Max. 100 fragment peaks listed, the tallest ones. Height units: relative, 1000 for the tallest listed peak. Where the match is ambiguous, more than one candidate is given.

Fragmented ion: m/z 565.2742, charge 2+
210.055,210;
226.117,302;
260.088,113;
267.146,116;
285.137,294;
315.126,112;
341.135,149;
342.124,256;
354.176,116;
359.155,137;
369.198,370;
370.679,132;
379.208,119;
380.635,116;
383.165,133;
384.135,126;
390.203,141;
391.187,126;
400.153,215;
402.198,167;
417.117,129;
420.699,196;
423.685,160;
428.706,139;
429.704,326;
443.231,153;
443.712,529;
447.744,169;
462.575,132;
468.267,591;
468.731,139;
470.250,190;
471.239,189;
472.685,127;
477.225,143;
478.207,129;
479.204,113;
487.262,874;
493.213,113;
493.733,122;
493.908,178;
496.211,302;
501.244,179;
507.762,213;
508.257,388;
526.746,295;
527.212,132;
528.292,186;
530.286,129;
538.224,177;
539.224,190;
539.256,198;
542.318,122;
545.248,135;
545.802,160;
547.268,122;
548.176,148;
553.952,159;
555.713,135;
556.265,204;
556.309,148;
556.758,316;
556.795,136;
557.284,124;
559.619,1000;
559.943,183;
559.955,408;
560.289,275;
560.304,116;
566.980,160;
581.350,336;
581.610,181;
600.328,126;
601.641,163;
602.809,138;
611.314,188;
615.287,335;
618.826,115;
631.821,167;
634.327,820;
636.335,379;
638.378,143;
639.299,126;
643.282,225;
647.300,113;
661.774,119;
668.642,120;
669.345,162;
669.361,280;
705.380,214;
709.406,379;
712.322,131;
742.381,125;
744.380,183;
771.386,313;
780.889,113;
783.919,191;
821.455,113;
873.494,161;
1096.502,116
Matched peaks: 390.203: y3 +TNR | 487.262: y4 +P | 634.327: y5 +F | 771.386: y6 +H | 443.712: y7^2 +D | 507.762: y8^2 +K | 359.155: b3 +DKD | 496.211: b4 +H | 643.282: b5 +F | 370.679: b6^2 +P | 226.117: b2-H2O | 342.124: b3-NH3 | 478.207: b4-H2O | 615.287: a5 | 556.265: precursor-H2O^2 | 556.758: precursor-NH3^2
Leading candidate: DKDHFPTNR
Probability: 99%
Modified residues: none
Elemental formula: C48H72N16O16
Theoretical neutral mass: 1128.5312 Da
Error: +2.3 ppm
Intensity explained: 25%
Cleavages seen: 6 of 8
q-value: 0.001
Neutral mass: 1128.534 Da
Residues whose order the peaks leave open: T7-R9

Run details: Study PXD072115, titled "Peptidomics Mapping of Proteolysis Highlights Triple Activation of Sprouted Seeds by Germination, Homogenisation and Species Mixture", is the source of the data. The peptides were measured on timsTOF Pro.